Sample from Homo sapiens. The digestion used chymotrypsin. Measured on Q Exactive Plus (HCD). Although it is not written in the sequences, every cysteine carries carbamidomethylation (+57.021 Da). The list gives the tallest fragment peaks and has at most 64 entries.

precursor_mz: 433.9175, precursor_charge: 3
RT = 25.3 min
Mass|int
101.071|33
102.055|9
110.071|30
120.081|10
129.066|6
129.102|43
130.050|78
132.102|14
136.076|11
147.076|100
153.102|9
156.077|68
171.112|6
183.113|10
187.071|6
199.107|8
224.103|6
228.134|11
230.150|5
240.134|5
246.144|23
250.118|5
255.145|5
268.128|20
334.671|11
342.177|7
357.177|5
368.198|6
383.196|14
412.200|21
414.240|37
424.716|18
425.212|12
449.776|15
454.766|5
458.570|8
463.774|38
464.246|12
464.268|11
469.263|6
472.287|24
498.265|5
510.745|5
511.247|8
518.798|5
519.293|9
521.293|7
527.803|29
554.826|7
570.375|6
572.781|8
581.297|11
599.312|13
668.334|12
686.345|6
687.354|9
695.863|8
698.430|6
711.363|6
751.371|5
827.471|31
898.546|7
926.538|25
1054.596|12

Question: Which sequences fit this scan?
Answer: {"KSRVVAGEVQVQ": "confident, 99%"}

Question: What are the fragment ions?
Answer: Q immonium = 101.071 | E immonium = 102.055 | y1-H2O = 129.066 | y1-NH3 = 130.050 | y1 = 147.076 | VA internal = 171.112 | GE internal = 187.071 | b2-NH3 = 199.107 | y2-H2O = 228.134 | y2 = 246.144 | y3-NH3 = 357.177 | b8(2+) = 414.240 | b9-H2O(2+) = 454.766 | b9(2+) = 463.774 | b10-H2O(2+) = 518.798 | b10-NH3(2+) = 519.293 | b10(2+) = 527.803 | b5 = 570.375 | b7 = 698.430 | b8 = 827.471 | a9 = 898.546 | b9 = 926.538 | b10 = 1054.596

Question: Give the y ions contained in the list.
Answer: y1 and y2.

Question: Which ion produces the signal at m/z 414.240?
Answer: m/z 414.240: b8(2+), the first 8 residues (KSRVVAGE), charge 2+.

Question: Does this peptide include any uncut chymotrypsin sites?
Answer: No missed cleavages.

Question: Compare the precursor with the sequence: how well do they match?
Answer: The theoretical m/z is 433.9175, which gives an error of 0.0 ppm.